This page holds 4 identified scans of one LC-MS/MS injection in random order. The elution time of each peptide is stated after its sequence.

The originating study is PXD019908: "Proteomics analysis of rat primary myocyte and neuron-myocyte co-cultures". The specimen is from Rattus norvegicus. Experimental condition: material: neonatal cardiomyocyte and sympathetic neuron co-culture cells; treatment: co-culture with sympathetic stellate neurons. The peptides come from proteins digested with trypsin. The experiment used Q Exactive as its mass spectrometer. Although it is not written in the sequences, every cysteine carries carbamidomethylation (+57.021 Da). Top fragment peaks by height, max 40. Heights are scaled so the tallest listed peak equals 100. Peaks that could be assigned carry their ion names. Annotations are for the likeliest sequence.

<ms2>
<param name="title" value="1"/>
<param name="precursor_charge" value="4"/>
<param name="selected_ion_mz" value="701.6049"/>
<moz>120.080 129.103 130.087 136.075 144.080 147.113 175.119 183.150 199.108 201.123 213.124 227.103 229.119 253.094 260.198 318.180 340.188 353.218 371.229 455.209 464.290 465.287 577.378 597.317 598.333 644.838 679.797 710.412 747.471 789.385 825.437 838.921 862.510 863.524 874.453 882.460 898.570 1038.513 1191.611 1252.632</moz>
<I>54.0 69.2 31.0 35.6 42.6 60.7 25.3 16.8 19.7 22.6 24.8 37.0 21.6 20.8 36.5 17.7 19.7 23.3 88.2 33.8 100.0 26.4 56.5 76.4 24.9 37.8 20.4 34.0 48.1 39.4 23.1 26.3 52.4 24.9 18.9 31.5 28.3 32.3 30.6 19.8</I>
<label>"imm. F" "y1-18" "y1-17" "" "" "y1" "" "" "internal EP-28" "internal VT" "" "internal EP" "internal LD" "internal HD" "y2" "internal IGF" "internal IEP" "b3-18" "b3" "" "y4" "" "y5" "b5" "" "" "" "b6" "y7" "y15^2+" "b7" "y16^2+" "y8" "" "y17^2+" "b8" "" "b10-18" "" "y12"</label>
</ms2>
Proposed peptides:
#1 KIEPELDGSSAVTSHDSSTN[Deamidated]GLIGFIK (very strong, 98%)
Retention time: 87.3 min

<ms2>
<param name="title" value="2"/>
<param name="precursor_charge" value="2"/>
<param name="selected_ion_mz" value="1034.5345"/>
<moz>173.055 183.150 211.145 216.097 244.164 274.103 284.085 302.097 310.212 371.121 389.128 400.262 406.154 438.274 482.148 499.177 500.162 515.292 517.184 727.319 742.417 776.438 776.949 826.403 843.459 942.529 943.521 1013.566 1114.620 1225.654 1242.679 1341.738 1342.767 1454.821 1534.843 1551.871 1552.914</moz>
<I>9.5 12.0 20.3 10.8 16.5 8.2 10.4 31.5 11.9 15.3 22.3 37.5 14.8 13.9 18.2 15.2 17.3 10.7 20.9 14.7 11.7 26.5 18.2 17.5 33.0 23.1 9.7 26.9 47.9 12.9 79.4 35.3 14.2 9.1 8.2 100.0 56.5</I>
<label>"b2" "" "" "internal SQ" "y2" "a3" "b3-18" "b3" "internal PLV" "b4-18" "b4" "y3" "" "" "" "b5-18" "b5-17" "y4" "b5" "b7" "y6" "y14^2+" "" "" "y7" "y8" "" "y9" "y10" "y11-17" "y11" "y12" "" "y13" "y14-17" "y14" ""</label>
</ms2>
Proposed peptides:
#1 N[Deamidated]GESQPLVQTAVTNIDRPK (very strong, 98%)
Retention time: 74.0 min

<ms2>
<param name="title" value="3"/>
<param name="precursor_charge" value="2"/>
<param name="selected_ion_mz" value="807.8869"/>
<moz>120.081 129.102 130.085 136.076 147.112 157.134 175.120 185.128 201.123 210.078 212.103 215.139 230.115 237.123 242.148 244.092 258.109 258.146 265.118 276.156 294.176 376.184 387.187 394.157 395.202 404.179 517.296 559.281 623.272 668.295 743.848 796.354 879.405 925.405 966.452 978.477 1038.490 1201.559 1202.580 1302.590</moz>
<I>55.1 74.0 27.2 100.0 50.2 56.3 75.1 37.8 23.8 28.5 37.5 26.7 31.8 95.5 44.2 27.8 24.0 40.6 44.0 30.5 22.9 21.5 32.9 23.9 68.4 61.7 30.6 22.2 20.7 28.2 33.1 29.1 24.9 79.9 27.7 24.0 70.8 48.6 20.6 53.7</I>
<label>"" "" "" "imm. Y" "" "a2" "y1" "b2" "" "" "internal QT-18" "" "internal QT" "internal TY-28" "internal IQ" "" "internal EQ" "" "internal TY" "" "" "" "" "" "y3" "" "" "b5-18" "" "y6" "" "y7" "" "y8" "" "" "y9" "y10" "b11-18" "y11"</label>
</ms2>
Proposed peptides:
#1 AIQTYLEQTGN[Deamidated]GYR (very strong, 98%)
Retention time: 67.2 min

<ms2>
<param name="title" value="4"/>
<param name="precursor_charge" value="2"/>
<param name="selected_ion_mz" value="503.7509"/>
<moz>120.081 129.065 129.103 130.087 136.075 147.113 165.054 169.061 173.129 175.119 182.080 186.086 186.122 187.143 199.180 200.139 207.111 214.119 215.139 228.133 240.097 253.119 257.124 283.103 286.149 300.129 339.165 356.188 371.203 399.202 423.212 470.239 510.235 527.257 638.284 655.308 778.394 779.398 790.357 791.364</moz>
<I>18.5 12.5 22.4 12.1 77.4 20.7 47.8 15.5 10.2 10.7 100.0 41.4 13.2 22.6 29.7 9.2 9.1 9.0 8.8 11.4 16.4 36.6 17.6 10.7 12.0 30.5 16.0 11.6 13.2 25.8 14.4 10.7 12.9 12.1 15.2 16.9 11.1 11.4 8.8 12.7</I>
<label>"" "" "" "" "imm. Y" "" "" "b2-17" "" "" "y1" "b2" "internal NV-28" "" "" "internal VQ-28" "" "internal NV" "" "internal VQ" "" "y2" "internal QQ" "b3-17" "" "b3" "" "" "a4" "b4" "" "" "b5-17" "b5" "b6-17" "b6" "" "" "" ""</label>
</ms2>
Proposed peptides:
#1 GQNVQQVAY (very strong, 99%)
Retention time: 47.4 min